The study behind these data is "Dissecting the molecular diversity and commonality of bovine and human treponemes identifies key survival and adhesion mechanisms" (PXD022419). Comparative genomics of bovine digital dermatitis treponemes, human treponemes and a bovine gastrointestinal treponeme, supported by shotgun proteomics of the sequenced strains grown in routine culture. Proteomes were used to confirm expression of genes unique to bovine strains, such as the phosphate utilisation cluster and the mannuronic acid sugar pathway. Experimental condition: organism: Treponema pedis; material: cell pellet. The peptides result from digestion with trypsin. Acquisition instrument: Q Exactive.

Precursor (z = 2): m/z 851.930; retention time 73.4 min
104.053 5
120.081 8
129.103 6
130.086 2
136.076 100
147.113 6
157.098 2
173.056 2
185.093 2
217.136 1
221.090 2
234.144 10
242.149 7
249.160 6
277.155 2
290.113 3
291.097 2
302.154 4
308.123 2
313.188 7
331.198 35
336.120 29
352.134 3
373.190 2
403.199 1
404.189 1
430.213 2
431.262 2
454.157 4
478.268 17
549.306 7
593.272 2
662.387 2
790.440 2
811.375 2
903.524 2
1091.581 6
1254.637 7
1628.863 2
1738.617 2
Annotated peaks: 147.11 (y1) | 234.14 (y2) | 331.20 (y3) | 478.27 (y4) | 549.31 (y5) | 662.39 (y6) | 790.44 (y7) | 903.52 (y8) | 1091.58 (y10) | 1254.64 (y11) | 173.06 (b2) | 336.12 (b3) | 129.10 (y1-H2O) | 130.09 (y1-NH3) | 313.19 (y3-H2O) | 308.12 (a3) | 157.10 (internal PS-CO) | 185.09 (internal PS) | 221.09 (internal YG) | 242.15 (internal LQ) | 249.16 (internal YL-CO) | 277.16 (internal YL) | 302.15 (internal GML) | 352.13 (internal YGM) | 373.19 (internal MLQ) | 403.20 (internal AFPS) | 430.21 (internal GMLQ) | 104.05 (imm M) | 120.08 (imm F) | 136.08 (imm Y)
Candidate: GDYLYGMLQIAFPSK
Probability correct: 0.99
Theoretical neutral mass: 1701.8436 Da | Explained intensity: 93% | From protein: Outer membrane protein beta-barrel domain-containing protein (TPE_2784, S6A5C7) | Location: 67-81 | Precursor neutral mass: 1701.845 Da | Order not fixed by the main ion series: G1-D2, G6-M7